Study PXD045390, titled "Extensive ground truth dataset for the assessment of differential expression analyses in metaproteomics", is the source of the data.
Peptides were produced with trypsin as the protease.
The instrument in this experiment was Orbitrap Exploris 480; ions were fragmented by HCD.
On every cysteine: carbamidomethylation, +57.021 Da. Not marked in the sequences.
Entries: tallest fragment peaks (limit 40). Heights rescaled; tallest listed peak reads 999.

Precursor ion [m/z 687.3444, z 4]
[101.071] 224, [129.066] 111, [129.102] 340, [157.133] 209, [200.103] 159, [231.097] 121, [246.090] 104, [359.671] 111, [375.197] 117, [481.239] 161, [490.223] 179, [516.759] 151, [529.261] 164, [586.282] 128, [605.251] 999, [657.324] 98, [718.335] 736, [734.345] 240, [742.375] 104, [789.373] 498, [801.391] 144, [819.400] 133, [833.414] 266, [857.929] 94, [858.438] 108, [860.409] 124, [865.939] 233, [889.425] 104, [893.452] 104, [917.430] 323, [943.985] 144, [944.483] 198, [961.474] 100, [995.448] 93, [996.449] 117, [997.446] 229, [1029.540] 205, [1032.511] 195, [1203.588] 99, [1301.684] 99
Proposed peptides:
1. NDKFTAGVQALGVKEDGVGAAIDDNNK (confidence 0.99)
Precursor mass error: -3.1 ppm | Explained intensity: 76% | Measured neutral mass: 2745.348 Da
Ion assignments:
605.251 → y5
718.335 → y6
789.373 → y7
129.102 → y1-H2O
917.430 → y9
833.414 → b8
734.345 → b7
865.939 → b17++
101.071 → immonium Q
944.483 → b19++ iso1
1032.511 → b10
490.223 → y4
481.239 → b9++
200.103 → internal-QA
516.759 → b10++
801.391 → y16++
943.985 → b19++
860.409 → y8
375.197 → y3
129.066 → internal-AG
359.671 → y6++
858.438 → y17++ iso1
893.452 → y18++
961.474 → b9
1301.684 → b13
857.929 → y17++